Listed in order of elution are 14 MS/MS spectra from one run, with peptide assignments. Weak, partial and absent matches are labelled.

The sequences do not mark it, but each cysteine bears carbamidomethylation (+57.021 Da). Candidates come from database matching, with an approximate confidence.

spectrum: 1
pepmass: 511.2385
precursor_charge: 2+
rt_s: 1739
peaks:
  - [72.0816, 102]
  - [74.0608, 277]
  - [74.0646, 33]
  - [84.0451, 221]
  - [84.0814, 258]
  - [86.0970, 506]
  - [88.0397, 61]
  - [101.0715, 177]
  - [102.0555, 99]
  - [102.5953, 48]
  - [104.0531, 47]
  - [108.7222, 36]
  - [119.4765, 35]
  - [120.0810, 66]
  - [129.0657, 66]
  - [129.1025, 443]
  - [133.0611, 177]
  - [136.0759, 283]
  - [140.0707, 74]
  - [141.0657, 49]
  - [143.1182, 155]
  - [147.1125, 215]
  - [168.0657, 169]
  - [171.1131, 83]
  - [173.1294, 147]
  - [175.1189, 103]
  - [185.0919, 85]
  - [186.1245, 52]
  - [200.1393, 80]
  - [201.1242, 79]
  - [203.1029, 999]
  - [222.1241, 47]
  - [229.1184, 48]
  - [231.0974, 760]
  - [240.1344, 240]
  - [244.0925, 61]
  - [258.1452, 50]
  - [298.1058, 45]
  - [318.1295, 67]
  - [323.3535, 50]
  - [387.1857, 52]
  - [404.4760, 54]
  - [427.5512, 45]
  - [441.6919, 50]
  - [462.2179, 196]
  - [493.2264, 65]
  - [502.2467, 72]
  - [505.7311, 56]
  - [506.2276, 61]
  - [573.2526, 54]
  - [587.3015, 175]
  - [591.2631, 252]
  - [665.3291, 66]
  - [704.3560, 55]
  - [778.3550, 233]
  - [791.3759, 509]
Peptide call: TESIEKEGE, probability 0.98
Elemental formula: C41H68N10O20
Matched intensity: 56%
Backbone bonds with an ion: 4 of 8
Neutral mass: 1020.462 Da
Interpreted peaks: 462.2179 -> y4, 591.2631 -> y5, 704.3560 -> y6, 791.3759 -> y7, 231.0974 -> b2, 318.1295 -> b3, 573.2526 -> y5-H2O, 387.1857 -> y7-H2O^2+, 74.0608 -> a1, 203.1029 -> a2, 173.1294 -> int(SI-CO), 201.1242 -> int(SI), 240.1344 -> int(EK-H2O), 258.1452 -> int(EK), 84.0451 -> Imm-E-H2O, 84.0814 -> Imm-K-NH3, 86.0970 -> Imm-L/I, 102.0555 -> Imm-E

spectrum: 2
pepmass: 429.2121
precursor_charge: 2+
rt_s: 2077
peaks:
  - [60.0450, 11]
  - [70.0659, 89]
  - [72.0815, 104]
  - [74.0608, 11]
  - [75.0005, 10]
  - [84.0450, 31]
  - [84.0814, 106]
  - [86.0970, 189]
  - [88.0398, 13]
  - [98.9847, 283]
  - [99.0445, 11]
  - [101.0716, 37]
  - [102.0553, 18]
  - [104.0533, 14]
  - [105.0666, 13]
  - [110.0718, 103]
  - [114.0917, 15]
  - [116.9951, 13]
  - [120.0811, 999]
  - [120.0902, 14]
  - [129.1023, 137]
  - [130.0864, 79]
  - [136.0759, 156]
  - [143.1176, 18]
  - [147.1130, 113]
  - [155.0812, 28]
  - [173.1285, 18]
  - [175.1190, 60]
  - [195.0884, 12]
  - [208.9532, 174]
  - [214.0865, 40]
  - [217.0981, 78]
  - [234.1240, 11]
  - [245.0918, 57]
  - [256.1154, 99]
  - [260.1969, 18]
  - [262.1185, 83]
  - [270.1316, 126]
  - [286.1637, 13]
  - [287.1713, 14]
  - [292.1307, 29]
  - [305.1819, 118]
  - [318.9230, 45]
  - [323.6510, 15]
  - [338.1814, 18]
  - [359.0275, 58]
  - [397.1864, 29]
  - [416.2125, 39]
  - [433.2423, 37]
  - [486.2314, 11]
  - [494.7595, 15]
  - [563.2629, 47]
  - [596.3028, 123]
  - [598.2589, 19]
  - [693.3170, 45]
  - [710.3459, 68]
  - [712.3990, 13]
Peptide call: FNYQGTK, probability 0.99
Elemental formula: C39H56N10O12
Matched intensity: 56%
Backbone bonds with an ion: 5 of 6
Neutral mass: 856.410 Da
Interpreted peaks: 147.1130 -> y1, 305.1819 -> y3, 433.2423 -> y4, 596.3028 -> y5, 710.3459 -> y6, 262.1185 -> b2, 129.1023 -> y1-H2O, 130.0864 -> y1-NH3, 287.1713 -> y3-H2O, 416.2125 -> y4-NH3, 693.3170 -> y6-NH3, 245.0918 -> b2-NH3, 234.1240 -> a2, 397.1864 -> a3, 292.1307 -> int(YQ), 74.0608 -> Imm-T, 84.0450 -> Imm-Q-NH3, 84.0814 -> Imm-K-NH3, 101.0716 -> Imm-Q, 120.0811 -> Imm-F, 136.0759 -> Imm-Y

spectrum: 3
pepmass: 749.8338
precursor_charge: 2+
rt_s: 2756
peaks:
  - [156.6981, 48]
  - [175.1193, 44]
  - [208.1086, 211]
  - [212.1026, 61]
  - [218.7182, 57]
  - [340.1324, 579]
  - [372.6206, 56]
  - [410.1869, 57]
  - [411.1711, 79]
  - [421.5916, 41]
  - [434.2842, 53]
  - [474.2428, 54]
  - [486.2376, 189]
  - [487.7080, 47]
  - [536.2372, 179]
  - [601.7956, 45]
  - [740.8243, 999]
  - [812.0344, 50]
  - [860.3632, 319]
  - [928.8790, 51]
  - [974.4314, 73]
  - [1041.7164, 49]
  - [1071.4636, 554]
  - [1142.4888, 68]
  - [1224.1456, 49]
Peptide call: QPMAPNPCEANGGR, probability 0.90
Elemental formula: C59H95N21O21S2
Matched intensity: 81%
Backbone bonds with an ion: 6 of 13
Neutral mass: 1497.653 Da
Interpreted peaks: 175.1193 -> y1, 474.2428 -> y5, 860.3632 -> y8, 487.7080 -> y9^2+, 1071.4636 -> y10, 536.2372 -> y10^2+, 1142.4888 -> y11, 208.1086 -> b2-H2O, 340.1324 -> b3-NH3, 410.1869 -> b4-H2O, 411.1711 -> b4-NH3, 740.8243 -> p-H2O^2+, 212.1026 -> int(PN)

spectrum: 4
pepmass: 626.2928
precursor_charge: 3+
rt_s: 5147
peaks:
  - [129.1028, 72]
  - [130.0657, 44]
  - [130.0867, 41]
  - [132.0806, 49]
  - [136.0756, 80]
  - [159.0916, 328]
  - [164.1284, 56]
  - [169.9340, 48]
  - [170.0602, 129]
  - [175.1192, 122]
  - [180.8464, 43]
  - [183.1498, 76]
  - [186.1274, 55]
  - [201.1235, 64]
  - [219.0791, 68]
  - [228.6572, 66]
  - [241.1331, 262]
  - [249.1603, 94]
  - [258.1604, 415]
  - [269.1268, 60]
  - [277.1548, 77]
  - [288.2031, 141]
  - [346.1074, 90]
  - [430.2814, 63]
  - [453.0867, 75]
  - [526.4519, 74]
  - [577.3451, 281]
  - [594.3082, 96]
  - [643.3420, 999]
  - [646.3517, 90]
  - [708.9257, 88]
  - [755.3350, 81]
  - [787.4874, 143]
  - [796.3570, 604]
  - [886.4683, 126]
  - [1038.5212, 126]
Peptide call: WVCEDMGLKDPEELR, probability 0.90
Elemental formula: C80H125N21O27S2
Matched intensity: 53%
Backbone bonds with an ion: 6 of 14
Neutral mass: 1875.857 Da
Interpreted peaks: 175.1192 -> y1, 288.2031 -> y2, 643.3420 -> y5, 886.4683 -> y7, 594.3082 -> y10^2+, 796.3570 -> y13^2+, 258.1604 -> a2, 159.0916 -> Imm-W

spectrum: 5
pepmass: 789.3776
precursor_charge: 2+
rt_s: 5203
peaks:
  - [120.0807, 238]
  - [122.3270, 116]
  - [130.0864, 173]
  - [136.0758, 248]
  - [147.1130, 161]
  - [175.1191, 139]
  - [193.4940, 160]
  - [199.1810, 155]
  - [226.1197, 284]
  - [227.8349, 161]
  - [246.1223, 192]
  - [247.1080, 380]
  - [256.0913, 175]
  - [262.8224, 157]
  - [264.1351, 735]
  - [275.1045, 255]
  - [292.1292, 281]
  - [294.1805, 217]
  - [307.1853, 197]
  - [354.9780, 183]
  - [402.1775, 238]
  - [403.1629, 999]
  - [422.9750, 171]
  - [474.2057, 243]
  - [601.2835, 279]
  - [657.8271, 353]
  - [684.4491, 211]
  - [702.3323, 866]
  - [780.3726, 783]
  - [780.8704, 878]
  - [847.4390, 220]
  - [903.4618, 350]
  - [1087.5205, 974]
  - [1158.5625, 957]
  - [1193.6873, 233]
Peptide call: QYQAGQTVTCFFK, probability 0.99
Elemental formula: C71H104N18O21S
Matched intensity: 69%
Backbone bonds with an ion: 7 of 12
Neutral mass: 1576.741 Da
Interpreted peaks: 147.1130 -> y1, 294.1805 -> y2, 601.2835 -> y4, 702.3323 -> y5, 1087.5205 -> y9, 1158.5625 -> y10, 292.1292 -> b2, 130.0864 -> y1-NH3, 275.1045 -> b2-NH3, 402.1775 -> b3-H2O, 403.1629 -> b3-NH3, 474.2057 -> b4-NH3, 264.1351 -> a2, 780.3726 -> p-H2O^2+, 780.8704 -> p-NH3^2+, 120.0807 -> Imm-F, 136.0758 -> Imm-Y

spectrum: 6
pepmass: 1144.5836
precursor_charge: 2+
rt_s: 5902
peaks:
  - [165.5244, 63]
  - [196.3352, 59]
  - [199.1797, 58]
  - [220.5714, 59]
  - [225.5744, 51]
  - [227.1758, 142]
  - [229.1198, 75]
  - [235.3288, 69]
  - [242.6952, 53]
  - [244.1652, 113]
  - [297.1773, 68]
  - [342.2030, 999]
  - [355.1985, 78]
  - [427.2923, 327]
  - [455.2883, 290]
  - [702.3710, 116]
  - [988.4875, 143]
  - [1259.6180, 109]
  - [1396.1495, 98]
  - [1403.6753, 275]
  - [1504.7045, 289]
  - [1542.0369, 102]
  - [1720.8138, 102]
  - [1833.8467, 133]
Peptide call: IIDIIDTTGSGDVNTATEVEPK, probability 0.90
Elemental formula: C97H162N24O39
Matched intensity: 84%
Backbone bonds with an ion: 10 of 21
Neutral mass: 2287.153 Da
Interpreted peaks: 244.1652 -> y2, 702.3710 -> y6, 988.4875 -> y9, 1259.6180 -> y12, 1403.6753 -> y14, 1504.7045 -> y15, 1720.8138 -> y17, 1833.8467 -> y18, 227.1758 -> b2, 342.2030 -> b3, 455.2883 -> b4, 355.1985 -> y3-H2O, 199.1797 -> a2, 427.2923 -> a4, 229.1198 -> int(ID)

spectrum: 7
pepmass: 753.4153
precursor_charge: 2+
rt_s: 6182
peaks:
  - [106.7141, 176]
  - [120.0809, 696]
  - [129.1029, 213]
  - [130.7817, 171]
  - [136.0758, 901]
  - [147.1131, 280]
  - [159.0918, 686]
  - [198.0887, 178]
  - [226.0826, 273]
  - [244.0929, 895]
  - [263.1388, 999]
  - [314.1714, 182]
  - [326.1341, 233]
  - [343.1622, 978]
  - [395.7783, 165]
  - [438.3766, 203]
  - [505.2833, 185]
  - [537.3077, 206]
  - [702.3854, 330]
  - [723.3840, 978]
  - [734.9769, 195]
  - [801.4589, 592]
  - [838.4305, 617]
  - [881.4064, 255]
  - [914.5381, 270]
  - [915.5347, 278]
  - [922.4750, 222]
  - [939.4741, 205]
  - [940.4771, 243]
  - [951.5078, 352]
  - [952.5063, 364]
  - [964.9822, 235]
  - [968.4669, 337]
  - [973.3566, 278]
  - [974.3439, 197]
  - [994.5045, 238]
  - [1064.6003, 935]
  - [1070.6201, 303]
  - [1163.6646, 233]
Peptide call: QDVVILDSVNYIK, probability 0.99
Elemental formula: C68H112N16O22
Matched intensity: 44%
Backbone bonds with an ion: 7 of 12
Neutral mass: 1504.816 Da
Interpreted peaks: 147.1131 -> y1, 537.3077 -> y4, 838.4305 -> y7, 951.5078 -> y8, 1064.6003 -> y9, 1163.6646 -> y10, 244.0929 -> b2, 343.1622 -> b3, 129.1029 -> y1-H2O, 226.0826 -> b2-H2O, 326.1341 -> b3-NH3, 952.5063 -> b9-NH3, 314.1714 -> int(DVV), 136.0758 -> Imm-Y

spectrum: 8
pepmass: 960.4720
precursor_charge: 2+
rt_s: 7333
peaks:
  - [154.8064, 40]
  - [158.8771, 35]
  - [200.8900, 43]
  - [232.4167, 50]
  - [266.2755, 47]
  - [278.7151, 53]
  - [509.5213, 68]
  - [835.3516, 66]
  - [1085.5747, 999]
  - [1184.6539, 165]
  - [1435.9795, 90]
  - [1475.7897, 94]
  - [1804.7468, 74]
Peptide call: NASGDSGFVPNNILDIMR, probability 0.60
Neutral mass: 1918.929 Da
Interpreted peaks: 1085.5747 -> y9, 1184.6539 -> y10, 1475.7897 -> y13, 835.3516 -> b9

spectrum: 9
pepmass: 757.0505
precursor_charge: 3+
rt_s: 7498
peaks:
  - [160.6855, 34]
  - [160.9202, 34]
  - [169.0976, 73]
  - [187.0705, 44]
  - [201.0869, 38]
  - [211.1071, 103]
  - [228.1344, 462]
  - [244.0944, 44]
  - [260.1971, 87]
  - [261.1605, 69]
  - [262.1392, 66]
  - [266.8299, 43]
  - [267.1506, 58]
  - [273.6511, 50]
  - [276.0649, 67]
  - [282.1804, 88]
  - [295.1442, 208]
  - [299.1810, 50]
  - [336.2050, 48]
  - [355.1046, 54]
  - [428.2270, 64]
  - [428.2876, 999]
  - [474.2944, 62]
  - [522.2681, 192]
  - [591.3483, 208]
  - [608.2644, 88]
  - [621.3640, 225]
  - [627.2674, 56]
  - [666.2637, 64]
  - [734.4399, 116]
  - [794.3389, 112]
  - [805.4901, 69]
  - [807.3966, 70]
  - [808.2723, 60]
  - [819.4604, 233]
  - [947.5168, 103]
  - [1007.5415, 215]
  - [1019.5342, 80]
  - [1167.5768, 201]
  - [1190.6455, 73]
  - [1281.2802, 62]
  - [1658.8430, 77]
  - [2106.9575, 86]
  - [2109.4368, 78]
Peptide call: VQFFIGDLCNQQDLYPALK, probability 0.90
Elemental formula: C104H157N25O30S
Matched intensity: 56%
Backbone bonds with an ion: 8 of 18
Neutral mass: 2268.130 Da
Interpreted peaks: 260.1971 -> y2, 428.2876 -> y4, 591.3483 -> y5, 819.4604 -> y7, 947.5168 -> y8, 228.1344 -> b2, 522.2681 -> b4, 807.3966 -> b7, 211.1071 -> b2-NH3, 169.0976 -> int(PA), 244.0944 -> int(QD), 261.1605 -> int(FI), 267.1506 -> int(FF-CO), 282.1804 -> int(PAL), 295.1442 -> int(FF)
Apparently also in the isolation window: EASAEDLEDAACDSALFVIDK, 3+, precursor 757.01. Ions: 201.0869 -> b2, 262.1392 -> y2, 474.2944 -> y4, 621.3640 -> y5, 734.4399 -> y6, 1007.5415 -> y9, 1167.5768 -> y10

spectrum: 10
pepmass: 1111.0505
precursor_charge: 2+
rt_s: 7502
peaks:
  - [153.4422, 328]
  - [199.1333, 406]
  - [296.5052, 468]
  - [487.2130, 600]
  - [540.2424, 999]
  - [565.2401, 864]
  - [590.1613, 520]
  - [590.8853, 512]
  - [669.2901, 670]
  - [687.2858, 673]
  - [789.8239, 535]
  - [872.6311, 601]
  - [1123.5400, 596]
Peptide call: [+42.0106]-TANGTAEAVQIQFGLISCGNK, probability 0.60
Neutral mass: 2220.086 Da
Interpreted peaks: 565.2401 -> y5, 1123.5400 -> y10, 487.2130 -> b5, 687.2858 -> b7, 540.2424 -> b6-H2O, 669.2901 -> b7-H2O

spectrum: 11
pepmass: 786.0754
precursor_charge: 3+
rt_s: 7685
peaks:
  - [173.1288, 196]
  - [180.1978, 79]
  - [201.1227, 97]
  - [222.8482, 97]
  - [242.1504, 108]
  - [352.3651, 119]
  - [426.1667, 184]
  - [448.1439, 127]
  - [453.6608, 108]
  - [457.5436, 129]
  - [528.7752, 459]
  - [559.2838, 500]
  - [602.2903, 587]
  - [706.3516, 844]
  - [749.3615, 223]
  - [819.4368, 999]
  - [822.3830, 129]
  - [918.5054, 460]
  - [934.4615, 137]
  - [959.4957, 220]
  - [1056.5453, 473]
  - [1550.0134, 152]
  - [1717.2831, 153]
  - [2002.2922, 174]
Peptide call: LQSYVNAGTPMYLVIFPEGTR, probability 0.90
Elemental formula: C108H166N26O31S
Matched intensity: 45%
Backbone bonds with an ion: 6 of 20
Neutral mass: 2355.204 Da
Interpreted peaks: 559.2838 -> y5, 706.3516 -> y6, 819.4368 -> y7, 918.5054 -> y8, 242.1504 -> b2, 934.4615 -> b9

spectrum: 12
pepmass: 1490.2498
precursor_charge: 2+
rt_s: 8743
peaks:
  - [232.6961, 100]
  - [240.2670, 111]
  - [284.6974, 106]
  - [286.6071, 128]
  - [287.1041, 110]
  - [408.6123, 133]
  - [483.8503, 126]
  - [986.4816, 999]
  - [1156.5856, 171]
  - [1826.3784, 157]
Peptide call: NGDGVVDIGELQQGLQSLGIPLGQDAEEK, probability 0.60
Neutral mass: 2978.485 Da
Interpreted peaks: 986.4816 -> y9, 1156.5856 -> y11, 287.1041 -> b3

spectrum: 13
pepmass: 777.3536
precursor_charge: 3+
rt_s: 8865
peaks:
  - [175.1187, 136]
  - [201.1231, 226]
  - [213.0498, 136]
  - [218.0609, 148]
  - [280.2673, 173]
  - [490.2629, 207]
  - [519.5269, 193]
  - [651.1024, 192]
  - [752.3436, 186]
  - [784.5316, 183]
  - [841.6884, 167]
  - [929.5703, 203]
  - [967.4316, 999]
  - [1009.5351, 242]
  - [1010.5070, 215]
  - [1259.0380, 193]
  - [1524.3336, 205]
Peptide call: GCFSDLDLIDNLGSAMMLSDR, probability 0.90
Elemental formula: C96H156N26O35S3
Matched intensity: 48%
Backbone bonds with an ion: 5 of 20
Neutral mass: 2329.039 Da
Interpreted peaks: 175.1187 -> y1, 490.2629 -> y4, 752.3436 -> y6, 967.4316 -> y9, 218.0609 -> b2, 201.1231 -> int(LS)

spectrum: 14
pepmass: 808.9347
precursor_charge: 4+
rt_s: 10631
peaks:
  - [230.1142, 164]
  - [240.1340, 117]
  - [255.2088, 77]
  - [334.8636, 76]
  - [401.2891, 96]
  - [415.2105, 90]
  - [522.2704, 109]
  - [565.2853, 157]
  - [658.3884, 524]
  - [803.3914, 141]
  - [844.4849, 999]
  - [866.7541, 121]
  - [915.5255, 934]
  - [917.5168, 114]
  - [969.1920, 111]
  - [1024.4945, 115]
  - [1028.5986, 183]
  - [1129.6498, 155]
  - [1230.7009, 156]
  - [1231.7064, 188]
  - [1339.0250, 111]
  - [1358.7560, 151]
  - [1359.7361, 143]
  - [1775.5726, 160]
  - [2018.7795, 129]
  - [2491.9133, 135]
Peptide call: MAASLSELSGTVAQTVTQVQTTLASVQELLR, probability 0.90
Elemental formula: C137H238N38O49S
Matched intensity: 68%
Backbone bonds with an ion: 9 of 30
Neutral mass: 3231.710 Da
Interpreted peaks: 401.2891 -> y3, 658.3884 -> y5, 844.4849 -> y7, 915.5255 -> y8, 1028.5986 -> y9, 1129.6498 -> y10, 1230.7009 -> y11, 1358.7560 -> y12, 803.3914 -> b8, 230.1142 -> int(QT), 1231.7064 -> y11 iso1

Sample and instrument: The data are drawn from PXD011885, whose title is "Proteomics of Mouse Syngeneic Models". The sample originates from Mus musculus. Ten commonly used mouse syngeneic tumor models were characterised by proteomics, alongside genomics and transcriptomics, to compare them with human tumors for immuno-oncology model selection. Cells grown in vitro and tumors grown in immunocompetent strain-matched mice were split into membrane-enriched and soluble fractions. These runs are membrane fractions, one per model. Conditions of this sample: strain: MC38; tumor type: colorectal cancer; extract: membrane-enriched fraction. The protease used was trypsin. Tandem mass spectra were obtained on Q Exactive by means of HCD fragmentation.